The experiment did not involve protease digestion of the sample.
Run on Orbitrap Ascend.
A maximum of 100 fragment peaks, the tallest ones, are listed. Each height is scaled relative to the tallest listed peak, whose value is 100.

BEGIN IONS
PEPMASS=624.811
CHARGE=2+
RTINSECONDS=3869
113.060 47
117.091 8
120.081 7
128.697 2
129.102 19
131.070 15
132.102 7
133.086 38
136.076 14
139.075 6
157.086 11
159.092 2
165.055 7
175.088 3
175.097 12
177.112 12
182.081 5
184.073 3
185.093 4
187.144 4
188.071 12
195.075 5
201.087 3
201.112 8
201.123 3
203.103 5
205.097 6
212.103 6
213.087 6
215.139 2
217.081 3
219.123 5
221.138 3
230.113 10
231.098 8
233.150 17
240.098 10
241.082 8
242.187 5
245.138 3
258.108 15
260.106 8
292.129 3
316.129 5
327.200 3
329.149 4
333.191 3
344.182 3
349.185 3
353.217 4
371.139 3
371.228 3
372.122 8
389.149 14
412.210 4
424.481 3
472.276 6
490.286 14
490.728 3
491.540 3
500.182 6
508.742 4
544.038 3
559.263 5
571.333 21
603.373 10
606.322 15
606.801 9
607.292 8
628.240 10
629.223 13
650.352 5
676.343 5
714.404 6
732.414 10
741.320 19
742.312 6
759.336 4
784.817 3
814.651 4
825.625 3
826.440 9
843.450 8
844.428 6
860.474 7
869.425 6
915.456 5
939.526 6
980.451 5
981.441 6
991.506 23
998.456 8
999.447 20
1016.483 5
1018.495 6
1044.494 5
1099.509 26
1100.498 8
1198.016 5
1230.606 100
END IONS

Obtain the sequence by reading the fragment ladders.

Neutral mass 1247.607 Da (precursor m/z 624.811, 2+).

y series, C-terminal residue first, counted from water plus a proton (19.018):
y1 132.102: +113.084 = L/I
y2 233.150: +101.048 = T
y4 490.286: +257.136 = a gap that could be A + W, or E + K, or R + T
y5 603.373: +113.087 = L/I
y6 732.414: +129.041 = E
y7 860.474: +128.060 = Q
y8 991.506: +131.032 = M
Between the last y ion and the whole peptide (MH+): 257.11 = a gap that could be A + W, or E + Q

b ladder from the N-terminus, baseline proton = 1.007:
b2 258.108: +257.101 = a gap that could be A + W, or E + Q
b3 389.149: +131.041 = M
b? 759.336: +370.187 = a gap, not read here
b? 1016.483: +257.147 = a gap that could be E + K, or R + T
Interval from the last b ion to the full peptide (MH+ less H2O): 214.12 = a gap that could be L/I + T

From these steps alone: (257.101 Da)MQEL(257.147 Da)TL. Mass does not tell L from I, so L stands for either.

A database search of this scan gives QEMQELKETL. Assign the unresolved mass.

QE accounts for the 257.101 gap (calc. 257.101).
KE accounts for the 257.147 gap (calc. 257.138).
Peptide mass: 1247.607 Da (calculated).

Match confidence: 99%
Ion assignments:
ion	m/z
y1	132.102
y2	233.150
y4	490.286
y5	603.373
y6	732.414
y7	860.474
y8	991.506
b2	258.108
b3	389.149
b6	759.336
b8	1016.483
b8^2+	508.742
b9^2+	559.263
y2-18	215.139
y3-18	344.182
y4-18	472.276
y6-18	714.404
y7-17	843.450
b2-18	240.098
b2-17	241.082
b3-18	371.139
b3-17	372.122
b4-17	500.182
b5-18	628.240
b5-17	629.223
b6-18	741.320
b6-17	742.312
b7-18	869.425
b8-18	998.456
b8-17	999.447
b9-18	1099.509
b9-17	1100.498
a2	230.113
int(ELK-18)	353.217
int(ELK)	371.228